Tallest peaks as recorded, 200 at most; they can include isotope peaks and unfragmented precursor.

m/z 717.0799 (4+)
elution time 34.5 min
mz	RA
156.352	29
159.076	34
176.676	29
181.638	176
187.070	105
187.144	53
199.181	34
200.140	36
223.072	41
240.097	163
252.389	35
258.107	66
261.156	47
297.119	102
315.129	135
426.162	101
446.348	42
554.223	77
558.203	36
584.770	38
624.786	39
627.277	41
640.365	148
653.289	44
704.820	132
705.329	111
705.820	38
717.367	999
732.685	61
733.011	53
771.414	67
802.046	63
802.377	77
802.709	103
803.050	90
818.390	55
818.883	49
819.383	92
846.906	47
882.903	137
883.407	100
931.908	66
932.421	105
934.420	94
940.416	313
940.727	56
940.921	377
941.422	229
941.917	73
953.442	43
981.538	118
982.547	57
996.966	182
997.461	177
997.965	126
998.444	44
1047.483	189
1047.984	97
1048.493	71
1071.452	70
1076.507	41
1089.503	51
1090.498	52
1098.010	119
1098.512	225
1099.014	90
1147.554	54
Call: EQGEQVTTIDENISHLHDNMQNANK
ID confidence: 99%
Modifications: none | Molecular formula: C116H185N37O46S | Theoretical neutral mass: 2864.2995 Da | Mass error: -3.1 ppm | Bonds covered: 13 of 24 | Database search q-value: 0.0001 | Protein match: Syntaxin VAM3 (VAM3, Q12241) | Residues: 223-247 | Order not fixed by the main ion series: E1-Q2, E4-Q5, N12-I13, S14-L16, H17-D18, N19-A23, N24-K25
Fragment ions:
y16(2+) isotope	940.921
y16(2+)	940.416
y16(2+) 2nd isotope	941.422
y19(2+) isotope	1098.512
y18(2+)	1047.483
y17(2+)	996.966
y17(2+) isotope	997.461
b2-18	240.097
y15(2+)	882.903
b3	315.129
y12(2+)	704.820
y17(2+) 2nd isotope	997.965
y19(2+)	1098.010
internal-GE	187.070
b3-18	297.119
b4-18	426.162
y15(2+) isotope	883.407
y18(2+) isotope	1047.984
y7	819.383
y19(2+) 2nd isotope	1099.014
b5-18	554.223
y16(2+) 3rd isotope	941.917
y18(2+) 2nd isotope	1048.493
y9	1071.452
y16-17(2+)	931.908
b2	258.107
y14(2+)	818.390
y20(2+)	1147.554
y19-17(2+)	1089.503
y2	261.156
b6-18	653.289
y16(3+)	627.277
internal-GE-28	159.076

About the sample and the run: Sample from Saccharomyces cerevisiae. Vacuole isolation from stationary-phase cells; digestion with the Preomics iST kit; label-free DDA on an Orbitrap Eclipse with FAIMS (-45/-65 V); Proteome Discoverer search against UniProt yeast, 1% FDR. Experimental condition: strain: BY4741; material: isolated vacuoles; genotype: vps35 deletion; time: stationary phase. Protein cleavage by trypsin. Run on Orbitrap Eclipse, fragmented with HCD.